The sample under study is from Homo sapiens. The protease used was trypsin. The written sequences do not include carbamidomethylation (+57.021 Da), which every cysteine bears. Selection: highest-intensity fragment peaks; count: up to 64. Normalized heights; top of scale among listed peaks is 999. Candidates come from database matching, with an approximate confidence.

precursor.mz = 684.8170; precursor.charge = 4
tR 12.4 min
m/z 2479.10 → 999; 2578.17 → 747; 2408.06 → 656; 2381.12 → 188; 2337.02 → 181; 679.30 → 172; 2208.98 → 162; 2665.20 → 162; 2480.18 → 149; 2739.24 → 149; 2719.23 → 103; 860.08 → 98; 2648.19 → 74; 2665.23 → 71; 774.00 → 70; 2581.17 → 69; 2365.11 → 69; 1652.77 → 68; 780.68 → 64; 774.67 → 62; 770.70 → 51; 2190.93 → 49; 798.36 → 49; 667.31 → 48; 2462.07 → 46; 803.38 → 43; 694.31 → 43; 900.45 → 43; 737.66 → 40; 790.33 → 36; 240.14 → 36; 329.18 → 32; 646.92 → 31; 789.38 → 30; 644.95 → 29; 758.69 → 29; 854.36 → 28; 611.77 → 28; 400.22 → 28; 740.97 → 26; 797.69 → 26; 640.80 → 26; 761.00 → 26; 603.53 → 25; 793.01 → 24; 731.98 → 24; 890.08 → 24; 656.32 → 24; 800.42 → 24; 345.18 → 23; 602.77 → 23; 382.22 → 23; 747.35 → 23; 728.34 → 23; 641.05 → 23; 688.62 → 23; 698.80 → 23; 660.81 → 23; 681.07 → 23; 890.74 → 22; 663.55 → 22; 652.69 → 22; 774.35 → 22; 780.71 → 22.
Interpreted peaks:
240.14,b3-18
329.18,b4
400.22,b5
694.31,y17^3
860.08,y22^3
900.45,y8
2190.93,y18-18
2208.98,y18
2337.02,y19
2381.12,y21-98
2408.06,y20
2462.07,y21-17
2479.10,y21
2480.18,y22-98
2578.17,y22
2648.19,y23-17
2665.20,y23
Peptide candidates:
* ASVAAQQQEEARRS[Phospho]EDQEEGGRPK | 0.90
Formula: C105H175N38O46P
Matched intensity: 66%
Bonds covered: 8 of 23
Source protein: E3 ubiquitin-protein ligase ZNF598 (ZNF598, Q86UK7)
Taxon: Homo sapiens
Measured neutral mass: 2735.239 Da
Order not fixed by the main ion series: Q8-D16, Q17-K24